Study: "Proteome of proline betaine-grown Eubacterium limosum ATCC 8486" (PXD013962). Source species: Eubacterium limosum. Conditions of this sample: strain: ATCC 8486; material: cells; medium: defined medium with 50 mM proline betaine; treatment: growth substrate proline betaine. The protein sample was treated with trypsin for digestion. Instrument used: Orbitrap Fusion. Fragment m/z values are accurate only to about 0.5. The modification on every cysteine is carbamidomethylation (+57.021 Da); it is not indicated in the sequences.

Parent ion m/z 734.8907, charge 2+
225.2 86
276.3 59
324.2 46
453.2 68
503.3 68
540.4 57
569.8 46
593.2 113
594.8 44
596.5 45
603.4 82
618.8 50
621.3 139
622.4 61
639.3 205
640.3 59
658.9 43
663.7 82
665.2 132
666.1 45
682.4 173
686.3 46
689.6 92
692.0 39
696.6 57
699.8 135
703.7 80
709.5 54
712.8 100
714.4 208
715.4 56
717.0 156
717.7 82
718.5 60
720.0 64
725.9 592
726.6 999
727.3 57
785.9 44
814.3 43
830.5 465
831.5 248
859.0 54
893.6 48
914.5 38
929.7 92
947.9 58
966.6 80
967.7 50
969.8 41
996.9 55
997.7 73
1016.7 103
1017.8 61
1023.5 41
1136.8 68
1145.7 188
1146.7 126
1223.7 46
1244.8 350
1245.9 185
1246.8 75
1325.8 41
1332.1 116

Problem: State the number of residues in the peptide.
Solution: 15 amino acid residues.

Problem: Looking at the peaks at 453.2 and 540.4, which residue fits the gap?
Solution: gap=87.2; residue=serine (S); residue mass=87.0

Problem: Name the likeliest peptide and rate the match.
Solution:
  HSVESVGGNVGLSVK (near certain, 99%)

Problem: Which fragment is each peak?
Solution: b2 = 225.2, b3 = 324.2, b4 = 453.2, y5 = 503.3, b5 = 540.4, b6-H2O = 621.3, b6 = 639.3, b6 M+1 = 640.3, b7 = 696.6, precursor-H2O 2+ = 725.9, y9 = 830.5, y9 M+1 = 831.5, y10 = 929.7, b10 = 966.6, b10 M+1 = 967.7, y11 = 1016.7, y11 M+1 = 1017.8, b11 = 1023.5, b12 = 1136.8, y12 = 1145.7, y12 M+1 = 1146.7, b13 = 1223.7, y13 = 1244.8, y13 M+1 = 1245.9